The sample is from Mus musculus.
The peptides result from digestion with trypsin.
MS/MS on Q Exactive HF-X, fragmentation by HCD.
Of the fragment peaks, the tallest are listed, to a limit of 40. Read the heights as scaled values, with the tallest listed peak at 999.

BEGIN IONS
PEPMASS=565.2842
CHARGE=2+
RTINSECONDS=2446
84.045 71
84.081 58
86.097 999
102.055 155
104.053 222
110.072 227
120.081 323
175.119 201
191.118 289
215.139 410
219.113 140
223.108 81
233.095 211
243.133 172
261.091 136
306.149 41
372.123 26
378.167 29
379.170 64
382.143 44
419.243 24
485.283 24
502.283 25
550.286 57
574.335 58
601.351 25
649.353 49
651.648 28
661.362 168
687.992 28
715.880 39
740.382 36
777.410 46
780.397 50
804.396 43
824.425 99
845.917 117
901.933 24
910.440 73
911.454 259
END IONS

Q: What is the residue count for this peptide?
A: Residues: 10.

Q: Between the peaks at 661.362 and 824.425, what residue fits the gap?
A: The spacing of 163.063 matches tyrosine (Y), whose residue mass is 163.063.

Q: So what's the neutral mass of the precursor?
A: 1128.554 Da = 2 × (m/z − 1.00728).

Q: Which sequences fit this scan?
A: {"AFSYSSQLAR": "99%"}

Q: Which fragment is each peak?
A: 175.119: y1; 574.335: y5; 661.362: y6; 824.425: y7; 911.454: y8; 219.113: b2; 191.118: a2; 84.045: imm(Q-NH3); 86.097: imm(L/I); 120.081: imm(F)
Further peaks fit a co-eluting peptide: LEM(ox)EMEAARHEHQVMLMR (4+), giving 243.133: b2; 419.243: y3; 550.286: y4; 649.353: y5; 777.410: y6